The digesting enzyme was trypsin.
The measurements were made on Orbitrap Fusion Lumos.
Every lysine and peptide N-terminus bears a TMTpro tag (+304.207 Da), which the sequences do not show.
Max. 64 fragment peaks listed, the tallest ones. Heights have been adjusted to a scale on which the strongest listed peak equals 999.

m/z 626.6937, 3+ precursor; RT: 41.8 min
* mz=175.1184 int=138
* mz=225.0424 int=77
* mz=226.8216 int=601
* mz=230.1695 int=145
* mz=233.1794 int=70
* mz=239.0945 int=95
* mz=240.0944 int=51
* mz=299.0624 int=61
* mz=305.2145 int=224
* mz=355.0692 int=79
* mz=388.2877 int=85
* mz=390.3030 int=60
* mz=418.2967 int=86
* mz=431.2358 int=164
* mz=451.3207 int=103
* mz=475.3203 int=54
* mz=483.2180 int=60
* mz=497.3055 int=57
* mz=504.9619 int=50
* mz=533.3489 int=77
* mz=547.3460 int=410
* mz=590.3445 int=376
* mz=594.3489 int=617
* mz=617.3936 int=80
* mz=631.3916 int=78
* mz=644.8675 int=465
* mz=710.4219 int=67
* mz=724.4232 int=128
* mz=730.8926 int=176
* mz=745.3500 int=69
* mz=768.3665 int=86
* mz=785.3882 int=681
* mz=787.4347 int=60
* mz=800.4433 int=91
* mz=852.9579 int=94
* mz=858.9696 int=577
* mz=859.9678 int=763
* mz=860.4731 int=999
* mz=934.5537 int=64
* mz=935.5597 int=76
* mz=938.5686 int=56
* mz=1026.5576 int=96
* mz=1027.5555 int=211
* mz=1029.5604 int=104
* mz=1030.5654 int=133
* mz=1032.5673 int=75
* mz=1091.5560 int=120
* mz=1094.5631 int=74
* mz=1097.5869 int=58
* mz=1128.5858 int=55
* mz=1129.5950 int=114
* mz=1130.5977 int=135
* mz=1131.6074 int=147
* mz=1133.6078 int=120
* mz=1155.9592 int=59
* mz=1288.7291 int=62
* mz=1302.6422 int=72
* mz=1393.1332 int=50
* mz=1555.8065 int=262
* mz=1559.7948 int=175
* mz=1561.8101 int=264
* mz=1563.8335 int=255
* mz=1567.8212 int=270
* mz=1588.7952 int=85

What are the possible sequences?
LGDAKPAGEQQR [99%]

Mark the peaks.
ion	m/z
y1	175.1184
whole tag	305.2145
a1	390.3030
b1	418.2967
y3	431.2358
b2	475.3203
PAGEQ internal	483.2180
b5++	547.3460
b3	590.3445
b7++	631.3916
y9++	644.8675
b9++	724.4232
y11++	730.8926
y7-NH3	768.3665
y7	785.3882
y9	1288.7291

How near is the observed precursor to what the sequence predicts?
theoretical_mz=626.6945; error=-1.2 ppm.

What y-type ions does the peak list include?
y1, y3, y7, y9 and y11.